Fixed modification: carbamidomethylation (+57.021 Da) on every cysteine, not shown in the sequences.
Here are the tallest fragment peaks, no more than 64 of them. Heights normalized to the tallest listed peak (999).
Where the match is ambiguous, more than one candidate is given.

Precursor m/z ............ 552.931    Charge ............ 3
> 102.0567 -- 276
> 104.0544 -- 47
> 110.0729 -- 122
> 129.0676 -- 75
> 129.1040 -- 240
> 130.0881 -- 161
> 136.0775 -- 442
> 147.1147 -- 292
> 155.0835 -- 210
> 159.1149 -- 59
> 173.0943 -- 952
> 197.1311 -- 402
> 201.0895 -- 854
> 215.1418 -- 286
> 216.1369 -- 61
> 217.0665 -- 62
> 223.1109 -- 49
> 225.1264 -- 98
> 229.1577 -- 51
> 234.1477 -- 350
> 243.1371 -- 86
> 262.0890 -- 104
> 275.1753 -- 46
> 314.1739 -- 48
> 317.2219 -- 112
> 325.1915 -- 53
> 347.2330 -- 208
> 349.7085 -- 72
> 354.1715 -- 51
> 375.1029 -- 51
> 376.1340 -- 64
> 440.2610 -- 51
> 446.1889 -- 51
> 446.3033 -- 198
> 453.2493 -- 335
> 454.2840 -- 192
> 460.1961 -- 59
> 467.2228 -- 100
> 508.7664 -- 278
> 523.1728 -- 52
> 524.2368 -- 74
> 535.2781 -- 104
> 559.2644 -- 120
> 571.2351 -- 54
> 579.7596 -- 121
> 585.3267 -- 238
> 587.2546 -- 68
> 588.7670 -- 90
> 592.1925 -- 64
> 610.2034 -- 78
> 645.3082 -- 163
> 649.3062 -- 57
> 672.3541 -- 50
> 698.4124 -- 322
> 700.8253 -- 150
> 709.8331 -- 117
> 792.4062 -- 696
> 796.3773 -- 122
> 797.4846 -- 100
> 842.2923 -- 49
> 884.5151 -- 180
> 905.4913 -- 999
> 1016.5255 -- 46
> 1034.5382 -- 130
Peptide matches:
* M[Oxidation]NNM[Oxidation]SYSVLMHGLK 99%
PTMs: oxidation on M1 and oxidation on M4; Calculated mass: 1655.7470 Da; Matched intensity: 26%; Bond coverage: 11 of 13; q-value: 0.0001; Observed mass: 1655.771 Da; Residues whose order the peaks leave open: M1-N2, G12-L13
Matched peaks:
mz,ion
104.0544,imm. M
110.0729,imm. H
129.1040,y1-H2O
130.0881,y1-NH3
136.0775,imm. Y
147.1147,y1
159.1149,y3^2
262.0890,b2
317.2219,y3
349.7085,y6^2
376.1340,b3
454.2840,y4
523.1728,b4
585.3267,y5
592.1925,b5-H2O
610.2034,b5
698.4124,y6
797.4846,y7
842.2923,b7-H2O
884.5151,y8

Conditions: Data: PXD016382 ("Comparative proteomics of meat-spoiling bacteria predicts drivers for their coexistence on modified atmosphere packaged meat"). The sample: material: bacterial cells; medium: meat simulation medium; time: exponential growth phase. Digestion protease: trypsin. Fragment spectra were generated by HCD and measured on Q Exactive HF-X.